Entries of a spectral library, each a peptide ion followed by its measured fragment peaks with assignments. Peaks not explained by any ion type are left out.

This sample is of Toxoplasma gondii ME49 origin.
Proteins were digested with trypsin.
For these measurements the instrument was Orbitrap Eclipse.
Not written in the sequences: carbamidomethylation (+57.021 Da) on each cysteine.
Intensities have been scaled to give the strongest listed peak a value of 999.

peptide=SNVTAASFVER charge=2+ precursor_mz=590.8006
mz 880.452 intens 999 = y8 / mz 202.082 intens 705 = b2 / mz 779.406 intens 496 = y7 / mz 708.367 intens 364 = y6 / mz 637.331 intens 225 = y5 / mz 979.521 intens 219 = y9 / mz 120.080 intens 136 = Imm-F / mz 175.118 intens 136 = y1 /
mz 201.122 intens 95 = int. VT / mz 550.296 intens 86 = y4 / mz 173.128 intens 63 = int. VT-CO / mz 185.055 intens 58 = b2-NH3 / mz 301.151 intens 53 = b3
Assignment confidence: 99%

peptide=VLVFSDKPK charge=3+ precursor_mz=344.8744
mz 86.096 intens 999 = Imm-L/I / mz 185.165 intens 799 = a2 / mz 129.102 intens 761 = y1-H2O / mz 120.081 intens 751 = Imm-F / mz 244.166 intens 472 = y2 / mz 721.387 intens 375 = y6 / mz 574.319 intens 355 = y5 / mz 84.081 intens 208 = Imm-K-NH3 /
mz 244.130 intens 202 = int. DK / mz 219.149 intens 202 = int. VF-CO / mz 213.160 intens 183 = b2 / mz 226.155 intens 162 = y2-H2O / mz 372.260 intens 135 = y3 / mz 147.113 intens 120 = y1 / mz 331.162 intens 88 = int. SDK / mz 313.151 intens 87 = int. SDK-H2O /
mz 332.124 intens 65 = int. FSD-H2O / mz 478.230 intens 63 = int. FSDK / mz 487.288 intens 63 = y4 / mz 361.198 intens 60 = y6(2+) / mz 350.135 intens 57 = int. FSD / mz 703.377 intens 51 = y6-H2O / mz 130.086 intens 49 = y1-NH3 / mz 820.454 intens 49 = y7 /
mz 207.113 intens 45 = int. FS-CO / mz 247.145 intens 44 = int. VF / mz 235.108 intens 39 = int. FS / mz 556.310 intens 32 = y5-H2O / mz 354.251 intens 21 = y3-H2O / mz 428.213 intens 17 = int. SDKP
Assignment confidence: 99%

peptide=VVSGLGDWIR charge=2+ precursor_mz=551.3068
mz 903.470 intens 999 = y8 / mz 171.150 intens 466 = a2 / mz 86.096 intens 316 = Imm-L/I / mz 646.332 intens 186 = y5 / mz 199.145 intens 175 = b2 / mz 175.119 intens 149 = y1 / mz 816.438 intens 136 = y7 / mz 474.283 intens 121 = y3 /
mz 1002.534 intens 71 = y9 / mz 759.409 intens 51 = y6 / mz 885.457 intens 44 = y8-H2O / mz 159.091 intens 34 = Imm-W / mz 158.093 intens 27 = y1-NH3 / mz 228.136 intens 27 = int. GLG / mz 886.443 intens 26 = y8-NH3
Assignment confidence: 99%

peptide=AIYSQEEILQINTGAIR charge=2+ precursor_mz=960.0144
mz 985.581 intens 999 = y9 / mz 872.495 intens 550 = y8 / mz 1227.705 intens 526 = y11 / mz 1356.750 intens 463 = y12 / mz 1098.668 intens 399 = y10 / mz 744.439 intens 381 = y7 / mz 136.075 intens 334 = Imm-Y / mz 631.353 intens 319 = y6 /
mz 1571.846 intens 258 = y14 / mz 175.119 intens 179 = y1 / mz 185.128 intens 150 = b2 / mz 216.099 intens 113 = int. SQ / mz 242.150 intens 106 = int. LQ / mz 855.475 intens 97 = y8-NH3 / mz 157.133 intens 92 = a2 / mz 821.376 intens 90 = b7 /
mz 517.310 intens 86 = y5 / mz 129.066 intens 79 = int. GA / mz 348.194 intens 78 = b3 / mz 214.155 intens 73 = int. LQ-CO
Assignment confidence: 99%